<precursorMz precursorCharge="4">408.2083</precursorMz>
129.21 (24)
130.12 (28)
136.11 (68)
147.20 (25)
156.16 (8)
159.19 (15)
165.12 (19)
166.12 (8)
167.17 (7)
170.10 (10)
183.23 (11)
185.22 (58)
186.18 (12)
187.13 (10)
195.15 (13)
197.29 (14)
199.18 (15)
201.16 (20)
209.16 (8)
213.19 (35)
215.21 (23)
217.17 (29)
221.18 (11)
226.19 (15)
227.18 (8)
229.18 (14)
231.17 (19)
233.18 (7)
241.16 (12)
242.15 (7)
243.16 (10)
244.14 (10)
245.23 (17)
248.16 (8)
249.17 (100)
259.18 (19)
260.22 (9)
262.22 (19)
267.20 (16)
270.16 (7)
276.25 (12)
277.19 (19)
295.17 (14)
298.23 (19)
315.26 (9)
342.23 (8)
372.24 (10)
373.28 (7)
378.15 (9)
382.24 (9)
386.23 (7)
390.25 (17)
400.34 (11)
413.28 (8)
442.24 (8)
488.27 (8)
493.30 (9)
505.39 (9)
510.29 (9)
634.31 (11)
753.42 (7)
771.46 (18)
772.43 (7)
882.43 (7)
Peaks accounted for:
y1-H2O+	129.21
y1-NH3+	130.12
y1+	147.20
a2+	185.22
b2+	213.19
y2+	262.22
b3+	342.23
y6++	386.23
y3+	390.25
y4-NH3+	488.27
y4+	505.39
y5+	634.31
y6-H2O+	753.42
y6+	771.46
y6+ 13C	772.43
y7-NH3+	882.43
Likeliest peptide: LVEEIFQHEDKDK, very high
Molecular formula: C72H112N18O25; Theoretical neutral mass: 1628.8046 Da; Precursor error: -0.3 ppm; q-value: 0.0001; Species: Apis mellifera; Measured neutral mass: 1628.804 Da

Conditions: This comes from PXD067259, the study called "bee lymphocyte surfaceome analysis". In terms of species, the sample is from Apis mellifera. Hemolymph hemocytes pelleted, washed with EDTA-DPBS or EDTA-ABC, cell-surface shaving with trypsin 1 h at 37°C, supernatant further digested 16 h, Omix tip cleanup; nano LC (uPAC column) on Orbitrap Exploris 240, 60 min DDA shotgun. The sample: material: hemocytes; extract: cell-surface tryptic shaving peptides. Proteolysis was carried out with trypsin. Spectra were acquired by HCD fragmentation; the instrument was Orbitrap Exploris 240. Fragment masses are of low resolution, good to about 0.5 m/z.